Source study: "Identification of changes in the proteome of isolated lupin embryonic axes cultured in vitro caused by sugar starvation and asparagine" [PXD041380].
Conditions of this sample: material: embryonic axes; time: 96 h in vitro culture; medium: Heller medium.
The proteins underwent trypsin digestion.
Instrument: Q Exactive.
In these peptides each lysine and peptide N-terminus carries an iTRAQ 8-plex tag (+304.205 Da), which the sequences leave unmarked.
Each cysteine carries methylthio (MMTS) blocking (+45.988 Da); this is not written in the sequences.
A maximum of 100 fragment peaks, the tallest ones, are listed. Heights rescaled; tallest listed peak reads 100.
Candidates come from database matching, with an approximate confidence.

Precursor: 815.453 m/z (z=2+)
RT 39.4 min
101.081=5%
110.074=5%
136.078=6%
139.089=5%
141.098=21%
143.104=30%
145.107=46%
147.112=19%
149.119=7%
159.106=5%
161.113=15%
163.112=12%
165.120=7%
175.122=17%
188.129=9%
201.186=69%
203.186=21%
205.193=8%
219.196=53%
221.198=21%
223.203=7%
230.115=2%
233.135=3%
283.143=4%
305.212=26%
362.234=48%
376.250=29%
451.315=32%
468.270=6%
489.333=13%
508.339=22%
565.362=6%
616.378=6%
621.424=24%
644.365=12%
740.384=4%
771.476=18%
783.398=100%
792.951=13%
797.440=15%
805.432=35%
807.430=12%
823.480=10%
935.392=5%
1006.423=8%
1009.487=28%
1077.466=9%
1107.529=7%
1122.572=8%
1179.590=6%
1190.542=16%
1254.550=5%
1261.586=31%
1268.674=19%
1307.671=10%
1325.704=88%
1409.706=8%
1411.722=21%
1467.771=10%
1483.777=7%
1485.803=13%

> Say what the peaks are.
451.315: y1, 508.339: y2, 621.424: y3, 823.480: y5, 1268.674: y9, 362.234: b1, 644.365: b4, 807.430: b5, 1009.487: b7, 1122.572: b8, 1179.590: b9, 305.212: whole tag

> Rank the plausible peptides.
GPGQYSDIGK, probability 0.99